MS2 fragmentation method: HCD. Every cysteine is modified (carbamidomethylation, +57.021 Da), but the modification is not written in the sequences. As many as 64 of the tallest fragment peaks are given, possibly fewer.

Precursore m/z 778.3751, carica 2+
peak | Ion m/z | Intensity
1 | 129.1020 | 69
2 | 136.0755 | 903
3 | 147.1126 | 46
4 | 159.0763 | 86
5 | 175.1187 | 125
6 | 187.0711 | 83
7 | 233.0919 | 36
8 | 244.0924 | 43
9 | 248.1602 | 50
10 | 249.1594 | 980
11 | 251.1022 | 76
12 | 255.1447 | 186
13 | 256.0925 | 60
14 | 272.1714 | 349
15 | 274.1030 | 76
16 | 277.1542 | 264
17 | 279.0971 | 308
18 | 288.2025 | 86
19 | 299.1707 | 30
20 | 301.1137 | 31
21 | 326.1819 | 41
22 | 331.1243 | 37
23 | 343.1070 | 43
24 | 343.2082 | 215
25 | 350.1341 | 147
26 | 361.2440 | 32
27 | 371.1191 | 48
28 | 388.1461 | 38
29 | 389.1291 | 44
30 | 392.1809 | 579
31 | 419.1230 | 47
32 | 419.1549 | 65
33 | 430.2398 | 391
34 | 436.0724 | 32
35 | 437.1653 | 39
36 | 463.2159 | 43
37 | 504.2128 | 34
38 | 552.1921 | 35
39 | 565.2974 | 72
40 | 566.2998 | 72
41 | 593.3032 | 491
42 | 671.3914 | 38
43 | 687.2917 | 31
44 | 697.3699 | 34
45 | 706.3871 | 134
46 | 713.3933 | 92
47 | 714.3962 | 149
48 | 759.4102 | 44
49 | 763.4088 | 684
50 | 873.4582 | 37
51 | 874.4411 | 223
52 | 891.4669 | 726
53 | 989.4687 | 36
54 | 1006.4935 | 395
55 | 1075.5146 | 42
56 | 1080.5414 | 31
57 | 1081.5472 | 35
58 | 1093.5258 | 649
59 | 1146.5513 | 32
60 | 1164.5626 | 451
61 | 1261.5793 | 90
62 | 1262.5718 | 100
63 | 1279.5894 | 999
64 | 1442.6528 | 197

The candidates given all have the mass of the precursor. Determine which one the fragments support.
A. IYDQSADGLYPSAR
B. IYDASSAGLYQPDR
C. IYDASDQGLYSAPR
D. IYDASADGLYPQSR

Answer: C

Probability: 0.99
Peak annotations:
y12 1279.59
a2 249.16
immonium Y 136.08
y8 891.47
y7 763.41
y10 1093.53
b3 392.18
y5 593.30
y11 1164.56
y9 1006.49
y4 430.24
y2 272.17
int(YD) 279.10
b2 277.15
y8-NH3 874.44
y3 343.21
y13 1442.65
y2-NH3 255.14
int(YDA) 350.13
y6 706.39
y1 175.12
y12-NH3 1262.57
y12-H2O 1261.58
int(AS) 159.08
int(DA) 187.07
int(DAS) 274.10
int(YS) 251.10
int(DAS-H2O) 256.09
int(DASD) 389.13
int(DQ) 244.09
b4 463.22
y10-H2O 1075.51
y3-NH3 326.18
int(YDAS) 437.17
int(SDQG) 388.15
y8-H2O 873.46
int(SDQ) 331.12
int(YS-H2O) 233.09
y9-NH3 989.47
y11-H2O 1146.55
int(DQG) 301.11
int(QGL) 299.17